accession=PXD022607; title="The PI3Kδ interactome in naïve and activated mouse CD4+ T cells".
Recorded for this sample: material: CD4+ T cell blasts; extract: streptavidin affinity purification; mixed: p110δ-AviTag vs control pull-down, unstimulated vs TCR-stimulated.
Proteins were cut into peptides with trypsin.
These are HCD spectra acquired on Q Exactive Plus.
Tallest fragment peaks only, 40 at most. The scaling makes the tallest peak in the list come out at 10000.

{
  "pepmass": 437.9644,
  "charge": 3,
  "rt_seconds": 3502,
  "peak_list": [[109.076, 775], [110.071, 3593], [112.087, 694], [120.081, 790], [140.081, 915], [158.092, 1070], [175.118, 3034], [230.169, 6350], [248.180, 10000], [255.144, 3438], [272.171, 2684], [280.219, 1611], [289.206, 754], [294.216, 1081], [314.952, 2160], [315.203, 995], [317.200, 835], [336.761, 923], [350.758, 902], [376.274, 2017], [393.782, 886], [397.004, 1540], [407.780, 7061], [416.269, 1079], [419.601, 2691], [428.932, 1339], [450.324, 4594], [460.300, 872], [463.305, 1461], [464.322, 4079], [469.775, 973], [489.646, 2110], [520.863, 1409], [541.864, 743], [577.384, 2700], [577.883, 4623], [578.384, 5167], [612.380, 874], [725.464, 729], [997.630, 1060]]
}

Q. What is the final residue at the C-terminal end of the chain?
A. R, arginine.

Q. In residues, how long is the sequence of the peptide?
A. It contains 7 residues.

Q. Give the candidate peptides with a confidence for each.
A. (tmt)-K(tmt)LNLIPR (confidence 99%)

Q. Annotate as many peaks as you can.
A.
407.780 b3 2+
230.169 tag ion
464.322 b4 2+
255.144 y2-NH3
175.118 y1
272.171 y2
520.863 b5 2+
294.216 b1 2+
158.092 y1-NH3
350.758 b2 2+
612.380 y5
725.464 y6
112.087 R-NH3 immonium